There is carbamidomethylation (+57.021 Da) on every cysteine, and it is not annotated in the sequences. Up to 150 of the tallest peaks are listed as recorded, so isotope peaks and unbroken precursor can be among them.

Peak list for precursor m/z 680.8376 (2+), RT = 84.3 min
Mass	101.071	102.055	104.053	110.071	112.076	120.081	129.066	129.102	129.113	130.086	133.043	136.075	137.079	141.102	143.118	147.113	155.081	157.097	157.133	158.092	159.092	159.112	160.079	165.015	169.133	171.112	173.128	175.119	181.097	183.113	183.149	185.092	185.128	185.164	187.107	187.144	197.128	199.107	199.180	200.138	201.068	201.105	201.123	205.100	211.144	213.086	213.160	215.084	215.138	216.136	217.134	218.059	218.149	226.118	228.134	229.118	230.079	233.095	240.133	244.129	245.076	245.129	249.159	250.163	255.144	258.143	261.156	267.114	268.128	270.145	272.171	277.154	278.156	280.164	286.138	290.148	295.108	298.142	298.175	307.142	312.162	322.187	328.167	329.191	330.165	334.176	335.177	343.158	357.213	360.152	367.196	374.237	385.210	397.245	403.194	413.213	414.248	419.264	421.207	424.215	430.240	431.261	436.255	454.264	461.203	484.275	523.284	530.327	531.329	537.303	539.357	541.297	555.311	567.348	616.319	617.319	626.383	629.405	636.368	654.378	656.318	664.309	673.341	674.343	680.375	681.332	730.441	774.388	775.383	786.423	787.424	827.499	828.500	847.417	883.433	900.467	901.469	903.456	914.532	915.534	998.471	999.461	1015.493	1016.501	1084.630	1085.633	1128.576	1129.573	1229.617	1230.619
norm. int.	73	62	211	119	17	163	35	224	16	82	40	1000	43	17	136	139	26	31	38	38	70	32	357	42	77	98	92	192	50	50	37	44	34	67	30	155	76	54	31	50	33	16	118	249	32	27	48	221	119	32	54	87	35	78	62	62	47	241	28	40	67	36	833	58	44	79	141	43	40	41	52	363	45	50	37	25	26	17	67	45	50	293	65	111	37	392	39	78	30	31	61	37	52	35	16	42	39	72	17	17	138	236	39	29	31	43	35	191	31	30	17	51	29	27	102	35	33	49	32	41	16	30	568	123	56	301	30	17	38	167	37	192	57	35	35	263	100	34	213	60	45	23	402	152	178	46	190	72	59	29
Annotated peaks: 175.119 = y1 +R | 272.171 = y2 +P | 329.191 = y3 +G | 430.240 = y4 +T | 616.319 = y5 +W | 673.341 = y6 +G | 786.423 = y7 +L | 900.467 = y8 +N | 1015.493 = y9 +D | 1128.576 = y10 +I | 1229.617 = y11 +T | 233.095 = b2 +MT | 461.203 = b4 +ID | 158.092 = y1-NH3 | 255.144 = y2-NH3 | 312.162 = y3-NH3 | 413.213 = y4-NH3 | 656.318 = y6-NH3 | 883.433 = y8-NH3 | 998.471 = y9-NH3 | 215.084 = b2-H2O | 328.167 = b3-H2O | 205.100 = a2 | 330.165 = int(TID) | 343.158 = int(IDN) | 104.053 = M immonium | 129.113 = R immonium | 159.092 = W immonium | 617.319 = y5+i | 674.343 = y6+i | 787.424 = y7+i | 901.469 = y8+i | 1016.501 = y9+i | 1129.573 = y10+i | 1230.619 = y11+i
Interpretation: MTIDNLGWTGPR
Reliability: 99%
Precursor error: +0.1 ppm
Cleavages seen: 11 of 11
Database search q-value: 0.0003

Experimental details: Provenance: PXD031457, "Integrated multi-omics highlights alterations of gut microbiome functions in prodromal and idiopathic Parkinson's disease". Experimental condition: organism: human gut metagenome; material: feces. Protein digestion was performed with trypsin. The instrument was Q Exactive HF.